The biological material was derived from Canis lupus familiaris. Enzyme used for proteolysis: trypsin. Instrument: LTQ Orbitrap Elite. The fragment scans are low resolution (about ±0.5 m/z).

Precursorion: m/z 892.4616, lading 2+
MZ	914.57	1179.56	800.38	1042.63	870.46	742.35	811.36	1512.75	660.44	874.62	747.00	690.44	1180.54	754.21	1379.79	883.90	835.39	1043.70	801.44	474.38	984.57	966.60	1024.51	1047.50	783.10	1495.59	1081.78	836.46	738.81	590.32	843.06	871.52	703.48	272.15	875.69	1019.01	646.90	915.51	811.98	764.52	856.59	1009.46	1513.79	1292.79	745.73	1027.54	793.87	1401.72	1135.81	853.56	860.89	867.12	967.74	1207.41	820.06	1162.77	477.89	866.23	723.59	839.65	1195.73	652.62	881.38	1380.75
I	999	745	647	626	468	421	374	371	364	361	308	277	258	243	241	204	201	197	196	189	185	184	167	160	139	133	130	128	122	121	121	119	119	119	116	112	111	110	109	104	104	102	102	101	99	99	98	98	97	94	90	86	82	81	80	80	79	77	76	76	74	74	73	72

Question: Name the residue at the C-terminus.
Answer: Arginine, i.e. R.

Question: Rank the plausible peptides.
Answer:
  YQLSIHKNPNTSEPR (confidence 99%)

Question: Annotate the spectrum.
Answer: {"272.15": "y2", "703.48": "y6", "800.38": "y7", "914.57": "y8", "1042.63": "y9", "1179.56": "y10", "590.32": "y10^2+", "1292.79": "y11", "646.90": "y11^2+", "1379.79": "y12", "690.44": "y12^2+", "747.00": "y13^2+", "811.36": "y14^2+", "742.35": "b6", "870.46": "b7", "984.57": "b8", "1195.73": "b10", "1512.75": "b13", "1024.51": "y9-H2O", "474.38": "b4-H2O", "853.56": "b7-NH3", "966.60": "b8-H2O", "801.44": "y7 M+1", "871.52": "b7 M+1", "915.51": "y8 M+1", "967.74": "b8-H2O M+1", "1043.70": "y9 M+1", "1180.54": "y10 M+1", "1380.75": "y12 M+1", "1513.79": "b13 M+1"}

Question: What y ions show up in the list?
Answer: y2, y6, y7, y8, y9, y10, y11, y12, y13 and y14.

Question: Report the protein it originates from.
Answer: Sodium/potassium-transporting ATPase subunit alpha-1 (ATP1A1, P50997), residues 486 to 500; the same sequence is also encoded elsewhere (other genes: 1).

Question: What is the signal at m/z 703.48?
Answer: The ion y6 gives the peak at m/z 703.48; it corresponds to the last 6 residues (NTSEPR), charge 1+.